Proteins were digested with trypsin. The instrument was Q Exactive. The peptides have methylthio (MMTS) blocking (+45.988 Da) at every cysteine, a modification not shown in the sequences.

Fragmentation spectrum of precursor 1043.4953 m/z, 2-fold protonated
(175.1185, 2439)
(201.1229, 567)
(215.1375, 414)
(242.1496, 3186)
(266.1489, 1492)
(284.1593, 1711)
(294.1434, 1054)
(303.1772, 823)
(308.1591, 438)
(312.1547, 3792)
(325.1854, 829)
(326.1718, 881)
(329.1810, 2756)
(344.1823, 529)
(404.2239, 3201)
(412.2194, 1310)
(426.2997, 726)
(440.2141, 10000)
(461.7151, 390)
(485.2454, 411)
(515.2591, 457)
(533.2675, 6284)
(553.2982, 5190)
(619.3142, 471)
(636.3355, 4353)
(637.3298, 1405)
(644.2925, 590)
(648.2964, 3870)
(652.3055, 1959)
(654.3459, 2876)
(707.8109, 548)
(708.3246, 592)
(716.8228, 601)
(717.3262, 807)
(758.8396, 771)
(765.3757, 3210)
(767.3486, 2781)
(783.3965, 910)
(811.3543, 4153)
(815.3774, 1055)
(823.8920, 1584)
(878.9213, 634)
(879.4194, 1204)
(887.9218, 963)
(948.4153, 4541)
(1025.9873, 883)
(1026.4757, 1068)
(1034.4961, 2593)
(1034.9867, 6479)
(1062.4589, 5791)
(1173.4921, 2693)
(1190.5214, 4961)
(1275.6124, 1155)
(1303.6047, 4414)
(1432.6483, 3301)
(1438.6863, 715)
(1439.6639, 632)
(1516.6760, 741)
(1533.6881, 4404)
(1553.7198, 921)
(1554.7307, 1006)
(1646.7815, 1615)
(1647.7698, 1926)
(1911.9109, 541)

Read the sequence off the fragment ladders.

The 2+ precursor ion, m/z 1043.4953, has neutral mass 2084.976 Da.

y-ion series, C-terminus onward, starting at 19.018 (water plus a proton):
y1 175.1185: +156.1007 = R
y2 303.1772: +128.0587 = Q
y3 404.2239: +101.0467 = T
y4 533.2675: +129.0436 = E
y5 648.2964: +115.0289 = D
y6 811.3543: +163.0579 = Y
y7 948.4153: +137.0610 = H
y8 1062.4589: +114.0436 = N
y9 1190.5214: +128.0625 = Q
y10 1303.6047: +113.0833 = L/I
y11 1432.6483: +129.0436 = E
y12 1533.6881: +101.0398 = T
y13 1646.7815: +113.0934 = L/I
Gap between the last y ion and the whole peptide (MH+): 439.20 = residues left unassigned

Start at 1.007 (a proton) and follow the b series from the N-terminus:
b ion 312.1547: +311.1474 = residues left unassigned
b ion 440.2141: +128.0594 = Q
b ion 553.2982: +113.0841 = L/I
b ion 654.3459: +101.0477 = T
b ion 783.3965: +129.0506 = E
b ion 1438.6863: +655.2898 = residues left unassigned
b ion 1553.7198: +115.0335 = D

Putting the steps together: (311.1474 Da)QLTELQNHYDETQR. This is not a full sequence. Mass does not tell L from I, so L stands for either.

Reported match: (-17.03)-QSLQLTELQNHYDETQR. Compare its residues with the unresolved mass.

(-17.03)-QSL accounts for the 311.1474 gap (calc. 311.148).
Whole peptide: calculated 2084.976 Da, measured 2084.976.

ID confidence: 0.99
Fragment assignments:
175.1185,y1
201.1229,int(SL)
215.1375,int(LT)
242.1496,int(LQ)
284.1593,a3
294.1434,b3-H2O
303.1772,y2
312.1547,b3
326.1718,int(LTE-H2O)
329.1810,int(SLQ)
344.1823,int(LTE)
404.2239,y3
412.2194,a4
440.2141,b4
515.2591,y4-H2O
533.2675,y4
553.2982,b5
636.3355,b6-H2O
648.2964,y5
652.3055,y10²⁺
654.3459,b6
716.8228,y11²⁺
717.3262,y11²⁺ iso1
758.8396,y12-NH3²⁺
765.3757,b7-H2O
767.3486,y12²⁺
783.3965,b7
811.3543,y6
815.3774,y13-NH3²⁺
823.8920,y13²⁺
878.9213,y14-H2O²⁺
879.4194,y14-H2O²⁺ iso1
887.9218,y14²⁺
948.4153,y7
1034.4961,precursor-H2O²⁺
1034.9867,precursor-NH3²⁺
1062.4589,y8
1173.4921,y9-NH3
1190.5214,y9
1303.6047,y10
1432.6483,y11
1438.6863,b12
1516.6760,y12-NH3
1533.6881,y12
1553.7198,b13
1554.7307,b13 iso1
1646.7815,y13